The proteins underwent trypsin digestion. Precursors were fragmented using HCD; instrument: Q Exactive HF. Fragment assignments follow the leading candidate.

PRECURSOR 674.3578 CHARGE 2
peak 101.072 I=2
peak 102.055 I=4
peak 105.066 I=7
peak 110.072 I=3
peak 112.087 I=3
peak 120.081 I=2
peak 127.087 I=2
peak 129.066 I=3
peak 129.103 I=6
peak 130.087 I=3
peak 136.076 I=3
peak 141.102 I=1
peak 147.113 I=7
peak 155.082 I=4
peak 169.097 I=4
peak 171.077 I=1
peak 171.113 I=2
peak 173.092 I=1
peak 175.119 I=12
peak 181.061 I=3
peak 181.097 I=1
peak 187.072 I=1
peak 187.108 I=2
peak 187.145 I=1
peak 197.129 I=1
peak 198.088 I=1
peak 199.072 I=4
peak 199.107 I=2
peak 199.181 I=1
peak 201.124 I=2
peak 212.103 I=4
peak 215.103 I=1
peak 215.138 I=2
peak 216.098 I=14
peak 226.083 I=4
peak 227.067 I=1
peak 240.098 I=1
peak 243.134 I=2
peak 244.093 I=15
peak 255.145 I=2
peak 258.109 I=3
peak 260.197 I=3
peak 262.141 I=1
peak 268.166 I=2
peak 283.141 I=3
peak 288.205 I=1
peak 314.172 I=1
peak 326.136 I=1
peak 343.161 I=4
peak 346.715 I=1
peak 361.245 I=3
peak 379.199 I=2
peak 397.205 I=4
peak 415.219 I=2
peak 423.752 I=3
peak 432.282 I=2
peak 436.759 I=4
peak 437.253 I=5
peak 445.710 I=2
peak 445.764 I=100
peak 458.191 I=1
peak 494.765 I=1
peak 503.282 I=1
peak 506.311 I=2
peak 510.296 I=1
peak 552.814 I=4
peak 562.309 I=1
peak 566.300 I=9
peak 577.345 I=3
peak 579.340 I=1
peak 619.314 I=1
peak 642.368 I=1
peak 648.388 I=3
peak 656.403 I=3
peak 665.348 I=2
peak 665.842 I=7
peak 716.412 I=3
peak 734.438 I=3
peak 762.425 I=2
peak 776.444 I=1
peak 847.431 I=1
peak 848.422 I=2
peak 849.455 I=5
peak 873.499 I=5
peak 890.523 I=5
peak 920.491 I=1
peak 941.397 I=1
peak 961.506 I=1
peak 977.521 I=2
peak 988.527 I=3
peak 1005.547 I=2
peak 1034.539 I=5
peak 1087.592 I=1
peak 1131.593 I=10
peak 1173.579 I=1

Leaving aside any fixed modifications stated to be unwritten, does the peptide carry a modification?
No.

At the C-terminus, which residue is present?
The residue is arginine (R).

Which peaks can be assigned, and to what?
y7^2+: 445.764
b2: 244.093
a2: 216.098
y1: 175.119
precursor-17^2+: 665.842
y7-17^2+: 437.253
y7: 890.523
y7-17: 873.499
b3: 343.161
imm E: 102.055
y7-18^2+: 436.759
y9^2+: 552.814
b2-18: 226.083
int(PTLTFR): 716.412
imm R-17: 112.087
y8-17: 988.527
imm F: 120.081
int(TL): 215.138
int(PT-28): 171.113
int(VD-28): 187.108
y8: 1005.547
precursor-18^2+: 665.348
int(PT): 199.107
y8^2+: 503.282
b10: 1173.579
int(TL-18): 197.129
int(TL-28): 187.145
b4: 458.191
y4-17: 562.309
y4: 579.340
y6-17: 776.444
b3-17: 326.136
int(VD): 215.103
y8-17^2+: 494.765
b2-17: 227.067
int(PT-18): 181.097
y5^2+: 346.715
y9-17: 1087.592

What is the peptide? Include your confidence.
NEVDPTLTFRR
Match confidence: 0.99

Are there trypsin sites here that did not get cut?
Cleavage was missed after R10, for a total of 1.

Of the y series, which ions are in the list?
y1, y4, y5, y7, y8 and y9.